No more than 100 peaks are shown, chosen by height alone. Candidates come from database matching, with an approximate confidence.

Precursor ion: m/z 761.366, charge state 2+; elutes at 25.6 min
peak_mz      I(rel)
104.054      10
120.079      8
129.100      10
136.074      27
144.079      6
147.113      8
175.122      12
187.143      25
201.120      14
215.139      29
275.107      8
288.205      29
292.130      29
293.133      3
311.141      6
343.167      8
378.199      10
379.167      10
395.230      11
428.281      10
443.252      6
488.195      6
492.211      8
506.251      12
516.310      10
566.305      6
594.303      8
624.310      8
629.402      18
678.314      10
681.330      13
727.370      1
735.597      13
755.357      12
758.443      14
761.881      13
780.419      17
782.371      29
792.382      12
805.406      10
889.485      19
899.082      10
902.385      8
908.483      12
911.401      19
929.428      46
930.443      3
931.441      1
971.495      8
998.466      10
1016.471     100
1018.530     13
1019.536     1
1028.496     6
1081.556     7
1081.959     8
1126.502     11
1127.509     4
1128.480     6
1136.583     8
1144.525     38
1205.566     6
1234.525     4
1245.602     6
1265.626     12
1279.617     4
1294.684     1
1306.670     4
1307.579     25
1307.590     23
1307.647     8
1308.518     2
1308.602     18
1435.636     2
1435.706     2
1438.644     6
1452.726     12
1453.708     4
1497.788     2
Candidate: TLYQSFTDYDIR (confidence 0.99)
Calculated monoisotopic mass: 1520.7147 Da; Explained intensity: 49%; Bond coverage: 8 of 11; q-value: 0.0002
Labelled peaks: 120.079 (immonium F) | 136.074 (immonium Y) | 175.122 (y1) | 187.143 (a2) | 215.139 (b2) | 288.205 (y2) | 292.130 (internal YQ) | 293.133 (internal YQ isotope) | 378.199 (b3) | 506.251 (b4) | 681.330 (y5) | 782.371 (y6) | 929.428 (y7) | 998.466 (y8-H2O) | 1016.471 (y8) | 1126.502 (y9-H2O) | 1127.509 (y9-H2O isotope) | 1144.525 (y9) | 1234.525 (b10) | 1307.590 (y10) | 1308.602 (y10 isotope)

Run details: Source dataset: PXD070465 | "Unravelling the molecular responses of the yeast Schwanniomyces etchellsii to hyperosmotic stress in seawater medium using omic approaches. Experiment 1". Recorded for this sample: organism: Schwanniomyces etchellsii; strain: CECT 11406; material: yeast cells. Proteolysis: trypsin. Tandem mass spectra were obtained on TripleTOF 6600+.